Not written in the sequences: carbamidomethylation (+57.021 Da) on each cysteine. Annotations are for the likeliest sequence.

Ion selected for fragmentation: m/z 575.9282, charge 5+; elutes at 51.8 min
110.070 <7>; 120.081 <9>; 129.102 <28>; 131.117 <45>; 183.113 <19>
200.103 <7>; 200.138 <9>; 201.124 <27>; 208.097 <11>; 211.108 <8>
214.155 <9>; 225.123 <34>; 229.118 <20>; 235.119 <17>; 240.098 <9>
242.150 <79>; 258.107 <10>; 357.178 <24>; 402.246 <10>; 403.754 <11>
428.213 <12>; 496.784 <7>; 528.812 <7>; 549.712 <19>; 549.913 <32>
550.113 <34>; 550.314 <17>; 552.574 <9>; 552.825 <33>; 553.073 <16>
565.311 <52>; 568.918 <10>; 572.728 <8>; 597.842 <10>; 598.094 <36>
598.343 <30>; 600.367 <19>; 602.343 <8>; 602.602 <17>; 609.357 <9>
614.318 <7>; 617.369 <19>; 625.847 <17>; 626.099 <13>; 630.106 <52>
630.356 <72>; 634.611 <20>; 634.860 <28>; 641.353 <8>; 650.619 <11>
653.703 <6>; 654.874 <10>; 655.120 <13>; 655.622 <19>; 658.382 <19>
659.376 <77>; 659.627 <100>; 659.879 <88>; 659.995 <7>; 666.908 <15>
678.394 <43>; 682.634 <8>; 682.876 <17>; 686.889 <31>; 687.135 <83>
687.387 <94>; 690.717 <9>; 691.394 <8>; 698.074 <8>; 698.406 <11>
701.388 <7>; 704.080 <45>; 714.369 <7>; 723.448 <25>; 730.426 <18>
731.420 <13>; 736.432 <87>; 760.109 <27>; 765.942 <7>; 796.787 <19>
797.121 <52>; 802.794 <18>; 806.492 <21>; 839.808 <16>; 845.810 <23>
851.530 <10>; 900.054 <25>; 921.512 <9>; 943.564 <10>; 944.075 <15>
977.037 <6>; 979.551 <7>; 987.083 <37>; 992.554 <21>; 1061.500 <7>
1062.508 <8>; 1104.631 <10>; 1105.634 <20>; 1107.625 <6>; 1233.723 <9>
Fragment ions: 402.246 (y3 +NLR), 565.311 (y4 +Y), 678.394 (y5 +L), 806.492 (y6 +K), 403.754 (y6(2+)), 921.512 (y7 +D), 992.554 (y8 +A), 496.784 (y8(2+)), 1105.634 (y9 +L), 1233.723 (y10 +K), 617.369 (y10(2+)), 666.908 (y11(2+) +V), 723.448 (y12(2+) +L), 851.530 (y15(2+) +GAK), 900.054 (y16(2+) +P), 600.367 (y16(3+)), 943.564 (y17(2+) +S), 987.083 (y18(2+) +S), 658.382 (y18(3+)), 704.080 (y19(3+) +H), 736.432 (y20(3+) +P), 760.109 (y21(3+) +A), 802.794 (y22(3+) +Q), 845.810 (y23(3+) +E), 242.150 (b2 +LQ), 690.717 (b20(3+)), 225.123 (b2-17), 214.155 (a2), 357.178 (int QVE), 428.213 (int VEQA), 110.070 (imm H)
Peptide candidates:
1. LQVEQAPHSSPGAKLVKLADKLYNLR	almost certain
Elemental formula: C129H215N37O37
Calculated mass: 2874.6080 Da
Share of listed intensity explained: 33%
Bonds covered: 20 of 25
Species: Homo sapiens
Order not shown by the fragments: L1-Q2, G12-K14, N24-R26

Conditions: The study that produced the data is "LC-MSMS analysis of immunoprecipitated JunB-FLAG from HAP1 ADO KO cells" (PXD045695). This one is from Homo sapiens. Flag-Trap immunoprecipitation of JUNB-FLAG, on-bead reduction (DTT), alkylation (chloroacetamide), overnight Arg-C digestion, C18 desalting; nanoLC (Ultimate 3000, EASY-spray) coupled to Orbitrap Eclipse, label-free DDA. Sample details: strain: HAP1; material: cells; genotype: ADO knockout, transfected with JUNB-FLAG plasmid; health: chronic myelogenous leukemia derived cell line; treatment: non-targeting control siRNA; dose: 25 nM siRNA; medium: IMDM; extract: JUNB-FLAG immunoprecipitation (Flag-Trap), Arg-C digest. The spectra come from Orbitrap Eclipse, and fragmentation was by HCD.